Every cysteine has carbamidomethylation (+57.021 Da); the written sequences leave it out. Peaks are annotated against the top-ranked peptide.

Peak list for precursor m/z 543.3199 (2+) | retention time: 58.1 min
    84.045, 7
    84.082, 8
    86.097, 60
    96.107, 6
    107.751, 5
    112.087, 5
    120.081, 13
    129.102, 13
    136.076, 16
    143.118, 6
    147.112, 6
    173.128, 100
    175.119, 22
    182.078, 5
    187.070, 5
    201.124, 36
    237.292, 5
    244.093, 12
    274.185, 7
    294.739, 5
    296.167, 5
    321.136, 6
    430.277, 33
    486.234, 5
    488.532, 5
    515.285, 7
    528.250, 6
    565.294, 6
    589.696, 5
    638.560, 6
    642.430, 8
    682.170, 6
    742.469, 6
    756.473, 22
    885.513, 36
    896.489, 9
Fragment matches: 175.12: y1 +R, 274.19: y2 +V, 430.28: y4 +GV, 642.43: y6 +VL, 756.47: y7 +N, 885.51: y8 +E, 201.12: b2 +SL, 173.13: a2, 244.09: internal-EN, 84.05: imm(E-H2O), 86.10: imm(L/I), 112.09: imm(R-NH3)
Proposed sequence: SLENVLGVVR
Estimated probability: 99%
Monoisotopic mass: 1084.6241 Da
Organism: Aspergillus brasiliensis
Order taken from the database: S1-L2, V5-L6, G7-V8

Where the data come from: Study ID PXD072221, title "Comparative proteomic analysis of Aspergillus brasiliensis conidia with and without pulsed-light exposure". The material is from Aspergillus brasiliensis CBS 101740. Conditions of this sample: strain: CBS 101740; material: conidia; treatment: pulsed light; dose: 1.24 J/cm2. Peptides were produced with trypsin as the protease. MS used: Q Exactive HF.